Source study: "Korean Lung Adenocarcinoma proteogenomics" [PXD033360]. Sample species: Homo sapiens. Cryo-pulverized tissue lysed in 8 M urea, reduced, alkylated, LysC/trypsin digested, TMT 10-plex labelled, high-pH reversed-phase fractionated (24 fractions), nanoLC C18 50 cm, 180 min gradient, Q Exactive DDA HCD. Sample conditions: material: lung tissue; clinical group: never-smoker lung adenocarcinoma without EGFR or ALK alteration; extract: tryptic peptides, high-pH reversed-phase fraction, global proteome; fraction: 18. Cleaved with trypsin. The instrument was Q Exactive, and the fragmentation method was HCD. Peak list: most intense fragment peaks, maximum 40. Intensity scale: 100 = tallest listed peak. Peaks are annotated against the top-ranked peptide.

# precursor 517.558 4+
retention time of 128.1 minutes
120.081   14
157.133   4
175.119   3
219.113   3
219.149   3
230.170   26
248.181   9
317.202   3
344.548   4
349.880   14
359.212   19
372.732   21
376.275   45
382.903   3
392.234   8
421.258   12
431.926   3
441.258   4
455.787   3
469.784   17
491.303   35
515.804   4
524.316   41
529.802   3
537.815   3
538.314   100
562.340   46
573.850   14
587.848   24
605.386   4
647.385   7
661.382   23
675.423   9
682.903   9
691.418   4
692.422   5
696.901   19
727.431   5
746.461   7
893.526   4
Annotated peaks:
ion	m/z
Imm-F	120.081
internal-FA	219.113
intact tag	230.170
b1	317.202
b8^3+	359.212
b5^2+	372.732
y1	376.275
b9^3+	392.234
b6^2+	421.258
b10^3+	441.258
b7^2+	469.784
y2	491.303
b8-NH3^2+	529.802
b8^2+	538.314
y3	562.340
b9^2+	587.848
b10^2+	661.382
y4	675.423
b11^2+	696.901
b5-NH3	727.431
y5	746.461
y6	893.526
Call: [+229.1629]-SLGTRPPHVFAIADK[+229.1629]
Estimated probability: 99%
PTMs: a TMT 6/10/11-plex tag on the N-terminus and a TMT 6/10/11-plex tag on K15
Elemental formula: C89[13C]8H157N23[15N]2O24
Calculated monoisotopic mass: 2066.2042 Da
Taxon: Homo sapiens
Stretches of unproven order: L2-R5